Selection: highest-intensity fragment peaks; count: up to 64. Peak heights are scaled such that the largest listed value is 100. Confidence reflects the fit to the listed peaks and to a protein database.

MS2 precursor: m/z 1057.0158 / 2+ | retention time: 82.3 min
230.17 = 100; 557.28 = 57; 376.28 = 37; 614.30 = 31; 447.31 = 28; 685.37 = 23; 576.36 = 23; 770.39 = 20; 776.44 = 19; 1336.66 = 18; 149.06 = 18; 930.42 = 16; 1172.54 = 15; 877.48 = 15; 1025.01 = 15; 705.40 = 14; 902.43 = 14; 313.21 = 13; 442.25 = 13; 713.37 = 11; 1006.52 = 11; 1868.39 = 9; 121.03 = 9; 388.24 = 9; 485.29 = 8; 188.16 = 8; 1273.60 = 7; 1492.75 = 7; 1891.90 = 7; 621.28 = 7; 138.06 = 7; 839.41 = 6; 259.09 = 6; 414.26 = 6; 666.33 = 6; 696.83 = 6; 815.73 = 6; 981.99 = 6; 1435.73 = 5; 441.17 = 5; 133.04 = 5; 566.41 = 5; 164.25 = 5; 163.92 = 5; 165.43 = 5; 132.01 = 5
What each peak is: y(1) at 376.28, y(2) at 447.31, y(3) at 576.36, y(4) at 705.40, y(5) at 776.44, y(6) at 877.48, y(7) at 1006.52, y(10) at 1336.66, y(11) at 1435.73, y(12) at 1492.75, b(3) at 621.28, b(2)-64 at 442.25, b(3)-64 at 557.28, b(4)-64 at 614.30, b(5)-64 at 713.37, b(6)-64 at 770.39, b(7)-64 at 930.42, b(9)-64 at 1172.54, b(10)-64 at 1273.60, prec-64^2 at 1025.01, immonium C(cam) at 133.04, cleaved tag at 230.17
Shortlist:
1. (+229.16)-M(+15.99)EDGVGC(+57.02)LETAEEAK(+229.16) - 0.99
PTMs: a TMT 6/10/11-plex tag on the N-terminus, oxidation on M1, carbamidomethylation on C7 and a TMT 6/10/11-plex tag on K15; Calculated mass: 2112.0121 Da; Mass error: +2.4 ppm; Bonds covered: 10 of 14; Source protein: Myosin-9 (Myh9, Q8VDD5); Location: 1373-1387; Precursor neutral mass: 2112.017 Da; Order taken from the database: M1-D3, G6-L8

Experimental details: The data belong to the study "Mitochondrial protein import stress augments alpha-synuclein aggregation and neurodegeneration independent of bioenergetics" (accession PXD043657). Source species: Mus musculus. Sample conditions: material: spinal cord, Triton X-100 insoluble fraction; extract: 0.5% Triton X-100 insoluble fraction. Digestion: trypsin. Source instrument: Orbitrap Fusion Lumos.